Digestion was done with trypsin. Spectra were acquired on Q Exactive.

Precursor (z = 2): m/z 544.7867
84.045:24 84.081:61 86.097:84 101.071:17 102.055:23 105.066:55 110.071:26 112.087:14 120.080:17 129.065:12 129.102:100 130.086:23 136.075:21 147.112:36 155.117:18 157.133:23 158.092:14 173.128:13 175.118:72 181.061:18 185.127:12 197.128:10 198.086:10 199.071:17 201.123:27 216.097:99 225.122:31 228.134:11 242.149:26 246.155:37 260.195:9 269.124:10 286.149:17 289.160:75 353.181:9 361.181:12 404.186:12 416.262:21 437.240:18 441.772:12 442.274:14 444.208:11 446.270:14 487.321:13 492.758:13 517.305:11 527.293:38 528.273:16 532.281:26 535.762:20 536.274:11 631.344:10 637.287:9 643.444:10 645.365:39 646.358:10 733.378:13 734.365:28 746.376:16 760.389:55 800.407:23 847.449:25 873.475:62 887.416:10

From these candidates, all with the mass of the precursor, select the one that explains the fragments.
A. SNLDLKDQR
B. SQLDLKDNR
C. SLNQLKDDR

Selected: B, SQLDLKDNR. In terms of matched b and y ions, the counts are 1 for A, 11 for B and 3 for C.

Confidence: 0.99
Peak annotations: immonium Q-NH3 84.045, immonium K-NH3 84.081, immonium L/I 86.097, immonium Q 101.071, immonium R-NH3 112.087, y1-NH3 158.092, y1 175.118, b2-H2O 198.086, b2-NH3 199.071, b2 216.097, y2 289.160, y3 404.186, y7 2+ 437.240, b4 444.208, y8-NH3 2+ 492.758, y4 532.281, parent-NH3 2+ 536.274, y5 645.365, y6 760.389, b7 800.407, y7 873.475
Looks chimeric with: QDVDNASLAR (2+, m/z 544.77): y2 246.155, y4 446.270, y5 517.305, y6 631.344, y7 746.376